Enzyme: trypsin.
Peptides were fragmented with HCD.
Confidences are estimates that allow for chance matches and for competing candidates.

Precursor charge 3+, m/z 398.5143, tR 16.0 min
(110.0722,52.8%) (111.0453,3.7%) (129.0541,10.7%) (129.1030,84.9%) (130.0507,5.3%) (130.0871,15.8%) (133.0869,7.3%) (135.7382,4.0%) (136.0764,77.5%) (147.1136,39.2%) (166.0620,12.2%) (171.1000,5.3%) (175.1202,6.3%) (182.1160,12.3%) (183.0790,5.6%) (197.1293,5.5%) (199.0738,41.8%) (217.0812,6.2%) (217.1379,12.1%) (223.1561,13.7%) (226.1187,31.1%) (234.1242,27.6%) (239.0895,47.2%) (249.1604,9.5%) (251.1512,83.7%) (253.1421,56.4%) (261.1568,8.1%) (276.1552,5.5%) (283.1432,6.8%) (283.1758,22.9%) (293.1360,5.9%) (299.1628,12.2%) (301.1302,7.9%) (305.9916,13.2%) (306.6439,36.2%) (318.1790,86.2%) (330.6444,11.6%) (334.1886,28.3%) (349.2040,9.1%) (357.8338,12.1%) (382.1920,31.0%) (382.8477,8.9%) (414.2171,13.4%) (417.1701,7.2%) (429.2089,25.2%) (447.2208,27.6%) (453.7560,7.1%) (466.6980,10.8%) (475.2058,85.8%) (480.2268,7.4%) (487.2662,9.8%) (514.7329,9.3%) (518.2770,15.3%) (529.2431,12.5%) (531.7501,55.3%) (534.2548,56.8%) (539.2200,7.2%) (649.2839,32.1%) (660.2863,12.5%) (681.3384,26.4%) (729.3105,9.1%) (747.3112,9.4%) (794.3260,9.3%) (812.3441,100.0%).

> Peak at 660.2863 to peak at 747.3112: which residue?
The distance between the peaks is 87.0249, which fits the residue mass of serine (S), 87.0320.

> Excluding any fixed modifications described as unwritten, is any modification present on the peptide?
Nope.

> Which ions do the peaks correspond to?
110.0722	imm(H)
129.1030	y1-H2O
130.0871	y1-NH3
136.0764	imm(Y)
147.1136	y1
199.0738	internal-SE-H2O
217.0812	internal-SE
217.1379	a2
223.1561	internal-LH-CO
251.1512	internal-LH
261.1568	y2
301.1302	internal-HY
318.1790	y3
330.6444	b5^2+
382.1920	b3
414.2171	internal-LHY
429.2089	y4-H2O
447.2208	y4
466.6980	y8-NH3^2+
475.2058	y8^2+
529.2431	internal-LHYD
531.7501	y9^2+
534.2548	y5
649.2839	y6
660.2863	b5
729.3105	b6-H2O
747.3112	b6
794.3260	y7-H2O
812.3441	y7

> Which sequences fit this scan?
MLHYDSEGNK, 99%

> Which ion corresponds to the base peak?
What appears at m/z 812.3441 is y7, namely the last 7 residues (YDSEGNK), charge 1+.